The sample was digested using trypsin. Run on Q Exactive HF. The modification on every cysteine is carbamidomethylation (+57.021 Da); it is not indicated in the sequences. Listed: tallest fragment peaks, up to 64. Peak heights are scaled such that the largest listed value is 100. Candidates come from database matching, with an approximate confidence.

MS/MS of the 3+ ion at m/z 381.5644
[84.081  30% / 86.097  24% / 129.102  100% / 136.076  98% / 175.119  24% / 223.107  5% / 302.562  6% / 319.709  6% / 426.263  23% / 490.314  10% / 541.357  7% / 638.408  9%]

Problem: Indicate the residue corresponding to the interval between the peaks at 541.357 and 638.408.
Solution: A residue mass of 97.053, that of proline (P), matches the observed gap of 97.051.

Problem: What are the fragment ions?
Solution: 175.119 (y1 +R), 541.357 (y4 +PLR), 638.408 (y5 +P), 319.709 (y5²⁺), 426.263 (y7²⁺ +VN), 490.314 (y8²⁺ +K), 84.081 (imm. K-NH3), 86.097 (imm. L/I), 136.076 (imm. Y)

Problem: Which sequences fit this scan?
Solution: YKVNPPLRR
Confidence: near certain, 99%
Lower-ranked matches: -

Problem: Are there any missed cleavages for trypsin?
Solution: 2, namely after K2 and R8.

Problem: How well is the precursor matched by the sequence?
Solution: The error is -0.6 ppm, given a calculated m/z of 381.5646.